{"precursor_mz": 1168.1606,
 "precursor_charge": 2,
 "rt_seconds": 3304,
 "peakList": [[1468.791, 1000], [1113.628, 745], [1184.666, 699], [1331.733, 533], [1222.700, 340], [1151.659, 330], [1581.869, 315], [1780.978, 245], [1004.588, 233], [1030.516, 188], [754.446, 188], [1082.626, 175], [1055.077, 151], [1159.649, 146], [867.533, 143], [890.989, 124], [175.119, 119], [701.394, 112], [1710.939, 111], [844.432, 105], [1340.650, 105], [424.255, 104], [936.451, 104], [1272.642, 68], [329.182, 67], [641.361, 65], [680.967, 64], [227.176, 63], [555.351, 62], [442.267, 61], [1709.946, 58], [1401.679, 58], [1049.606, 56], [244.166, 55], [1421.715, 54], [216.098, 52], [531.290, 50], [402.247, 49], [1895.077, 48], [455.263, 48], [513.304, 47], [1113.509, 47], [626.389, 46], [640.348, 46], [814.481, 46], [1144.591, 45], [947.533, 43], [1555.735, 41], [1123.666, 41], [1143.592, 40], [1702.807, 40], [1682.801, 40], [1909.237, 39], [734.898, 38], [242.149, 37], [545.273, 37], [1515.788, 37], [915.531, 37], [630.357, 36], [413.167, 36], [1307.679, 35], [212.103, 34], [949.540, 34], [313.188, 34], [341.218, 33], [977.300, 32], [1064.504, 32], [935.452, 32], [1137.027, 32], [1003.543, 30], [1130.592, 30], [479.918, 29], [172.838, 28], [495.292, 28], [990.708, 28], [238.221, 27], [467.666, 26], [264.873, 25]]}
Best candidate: LISQIAQLHFAPTTLAVENLR
Est. probability: 0.99
Next best: none in contention
Modified residues: none
Theoretical neutral mass: 2334.3060 Da
Explained intensity: 75%
Bond coverage: 16 of 20
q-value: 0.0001
From protein: UDP-N-acetylglucosamine 2-epimerase (non-hydrolyzing) (slr0624, Q55867)
Protein's organism: Synechocystis sp.
Order taken from the database: S3-Q4, P12-T13, N19-L20
Assigned peaks: 175.119 y(1), 402.247 y(3), 531.290 y(4), 630.357 y(5), 701.394 y(6), 814.481 y(7), 915.531 y(8), 1113.628 y(10), 1184.666 y(11), 1331.733 y(12), 1468.791 y(13), 734.898 y(13)++, 1581.869 y(14), 1709.946 y(15), 1780.978 y(16), 890.989 y(16)++, 947.533 y(17)++, 1055.077 y(19)++, 227.176 b(2), 442.267 b(4), 555.351 b(5), 626.389 b(6), 754.446 b(7), 867.533 b(8), 1004.588 b(9), 1151.659 b(10), 1222.700 b(11), 424.255 b(4)-H2O, 1123.666 a(10), 1159.649 parent-NH3++, 216.098 internal SQ, 242.149 internal QI, 313.188 internal QIA, 329.182 internal ISQ, 1710.939 y(15) isotope

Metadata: Taxon: Synechocystis sp. PCC 6803 substr. GT-I. Sample conditions: strain: PCC 6803 substrain GT-I; material: cells; medium: BG-11; setting: turbidostat photobioreactor, artificial day-night light regime, 7% CO2. The protein sample was treated with trypsin for digestion. The spectra come from Q Exactive HF, and fragmentation was by HCD.